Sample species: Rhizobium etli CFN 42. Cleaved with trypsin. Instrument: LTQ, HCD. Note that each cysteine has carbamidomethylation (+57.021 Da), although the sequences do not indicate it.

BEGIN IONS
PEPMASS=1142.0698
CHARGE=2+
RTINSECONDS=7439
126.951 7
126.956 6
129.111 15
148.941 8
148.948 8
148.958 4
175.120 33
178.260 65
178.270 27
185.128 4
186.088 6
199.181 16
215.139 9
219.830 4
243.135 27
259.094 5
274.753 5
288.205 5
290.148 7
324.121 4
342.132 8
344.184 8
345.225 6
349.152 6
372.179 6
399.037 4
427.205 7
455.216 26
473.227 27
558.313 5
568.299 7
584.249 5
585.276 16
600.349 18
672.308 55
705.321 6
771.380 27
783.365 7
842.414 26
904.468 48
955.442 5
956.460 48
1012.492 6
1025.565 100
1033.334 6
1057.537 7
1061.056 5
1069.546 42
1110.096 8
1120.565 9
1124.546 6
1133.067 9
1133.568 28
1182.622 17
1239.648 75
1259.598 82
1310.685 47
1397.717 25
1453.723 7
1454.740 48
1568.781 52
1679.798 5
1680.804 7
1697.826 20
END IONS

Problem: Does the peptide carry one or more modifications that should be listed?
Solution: No, there is none to report.

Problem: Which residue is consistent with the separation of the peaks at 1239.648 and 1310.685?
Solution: Peak-to-peak difference 71.037; matches alanine (A), residue mass 71.037.

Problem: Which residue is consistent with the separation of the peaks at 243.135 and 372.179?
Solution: Observed difference: 129.044. Matching residue: glutamate (E). Residue mass: 129.043.

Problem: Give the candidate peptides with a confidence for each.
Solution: IEETLENGSAGLLNAVSGTHDR
P(correct): 0.99

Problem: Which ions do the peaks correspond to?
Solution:
m/z 175.12: y1
m/z 186.09: NA internal
m/z 215.14: a2
m/z 243.14: b2
m/z 259.09: EE internal
m/z 290.15: y2
m/z 344.18: a3
m/z 372.18: b3
m/z 427.21: y3
m/z 455.22: b4-H2O
m/z 473.23: b4
m/z 568.30: b5-H2O
m/z 585.28: y5
m/z 672.31: y6
m/z 771.38: y7
m/z 842.41: y8
m/z 955.44: b9-H2O
m/z 956.46: y9
m/z 1012.49: y20-NH3++
m/z 1069.55: y10
m/z 1133.07: precursor-H2O++
m/z 1182.62: y11
m/z 1239.65: y12
m/z 1310.69: y13
m/z 1397.72: y14
m/z 1454.74: y15
m/z 1568.78: y16
m/z 1680.80: y17-NH3
m/z 1697.83: y17

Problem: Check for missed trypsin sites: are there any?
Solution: No, none.

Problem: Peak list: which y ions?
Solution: y1, y2, y3, y5, y6, y7, y8, y9, y10, y11, y12, y13, y14, y15, y16 and y17.

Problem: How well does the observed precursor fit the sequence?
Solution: The calculated m/z is 1142.0642, so the error is +4.9 ppm.

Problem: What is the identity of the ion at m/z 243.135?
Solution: m/z 243.135 is identified as b2, representing the first 2 residues (IE), charge 1+.